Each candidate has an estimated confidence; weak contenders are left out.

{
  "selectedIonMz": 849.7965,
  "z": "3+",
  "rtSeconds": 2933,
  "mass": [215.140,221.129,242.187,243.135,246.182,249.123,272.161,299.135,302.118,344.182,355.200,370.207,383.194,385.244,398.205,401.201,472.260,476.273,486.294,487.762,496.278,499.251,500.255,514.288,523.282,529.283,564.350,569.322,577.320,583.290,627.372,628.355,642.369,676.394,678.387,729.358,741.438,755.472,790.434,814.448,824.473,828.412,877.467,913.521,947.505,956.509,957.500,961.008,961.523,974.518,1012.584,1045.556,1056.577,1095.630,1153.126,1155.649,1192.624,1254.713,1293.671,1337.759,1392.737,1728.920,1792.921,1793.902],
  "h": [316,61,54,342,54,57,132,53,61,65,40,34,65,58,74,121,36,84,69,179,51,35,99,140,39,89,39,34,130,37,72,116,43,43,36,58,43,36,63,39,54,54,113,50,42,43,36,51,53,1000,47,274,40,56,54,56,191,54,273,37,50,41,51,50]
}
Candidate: IETGIIKPGM[Oxidation]VVTFAPSNVTTEVK
ID confidence: confident, 98%
Modifications: oxidation on M10; Error: +0.4 ppm; Explained intensity: 84%; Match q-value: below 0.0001; Neutral mass: 2546.368 Da
Identified fragments: [(246.182, "y2"), (476.273, "y4"), (577.320, "y5"), (676.394, "y6"), (790.434, "y7"), (877.467, "y8"), (974.518, "y9"), (487.762, "y9++"), (1045.556, "y10"), (523.282, "y10++"), (1192.624, "y11"), (1293.671, "y12"), (1392.737, "y13"), (1792.921, "y17"), (961.008, "y18++"), (1153.126, "y22++"), (243.135, "b2"), (344.182, "b3"), (401.201, "b4"), (514.288, "b5"), (627.372, "b6"), (755.472, "b7"), (1056.577, "b10"), (1155.649, "b11"), (1254.713, "b12"), (678.387, "b13++"), (956.509, "y9-H2O"), (957.500, "y9-NH3"), (1728.920, "y17-CH4SO"), (383.194, "b4-H2O"), (496.278, "b5-H2O"), (569.322, "b11-H2O++"), (1337.759, "b13-H2O"), (215.140, "a2"), (486.294, "a5"), (221.129, "int. TF-CO"), (242.187, "int. IK"), (249.123, "int. TF"), (272.161, "int. TGI"), (299.135, "int. PSN"), (302.118, "int. PGM[Oxidation]"), (385.244, "int. TGII"), (398.205, "int. PSNV"), (499.251, "int. PSNVT"), (500.255, "int. PGM[Oxidation]VV")]

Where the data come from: The sample material stems from Fusarium graminearum. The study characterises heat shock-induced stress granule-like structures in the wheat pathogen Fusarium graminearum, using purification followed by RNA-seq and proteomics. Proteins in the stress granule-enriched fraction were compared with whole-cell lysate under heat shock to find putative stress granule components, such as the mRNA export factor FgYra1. Experimental condition: extract: stress granule-enriched fraction. Digestion protease: trypsin. Instrument used: Q Exactive.